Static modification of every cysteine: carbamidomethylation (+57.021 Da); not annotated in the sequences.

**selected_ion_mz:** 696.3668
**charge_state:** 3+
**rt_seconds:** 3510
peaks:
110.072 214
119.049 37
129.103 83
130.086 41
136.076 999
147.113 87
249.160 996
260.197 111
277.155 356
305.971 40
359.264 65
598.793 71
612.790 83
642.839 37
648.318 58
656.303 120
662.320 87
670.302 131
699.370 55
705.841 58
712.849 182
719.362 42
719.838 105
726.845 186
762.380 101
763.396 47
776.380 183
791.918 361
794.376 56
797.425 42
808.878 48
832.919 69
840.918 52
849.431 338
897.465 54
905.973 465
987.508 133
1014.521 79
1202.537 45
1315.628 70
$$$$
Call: LYLDGQINRPFNCHVIK (confident)
PTMs: only the fixed ones
Formula: C94H147N27O25S
Calculated monoisotopic mass: 2086.0782 Da
Error: +0.2 ppm
Matched intensity: 71%
Bonds covered: 10 of 16
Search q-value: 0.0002
From protein: Anaerobic nitric oxide reductase flavorubredoxin (FlRd) (FlavoRb) (norV, Q18B19)
Position in protein: 109-125
Order not fixed by the main ion series: G5-Q6, N8-R9, P10-H14
Peaks accounted for: 110.072 (immonium H); 129.103 (y1-H2O); 130.086 (y1-NH3); 136.076 (immonium Y); 147.113 (y1); 249.160 (a2); 260.197 (y2); 277.155 (b2); 359.264 (y3); 642.839 (y10²⁺); 699.370 (y11²⁺); 791.918 (y13²⁺); 840.918 (y14-NH3²⁺); 849.431 (y14²⁺); 897.465 (y15-NH3²⁺); 905.973 (y15²⁺); 987.508 (y16²⁺); 1014.521 (y8)

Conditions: The sample was sourced from Clostridioides difficile 630. Recorded for this sample: strain: 630; material: spores; extract: total spore proteins, urea 8 M. Digestion: trypsin. Measured on Q Exactive HF (HCD).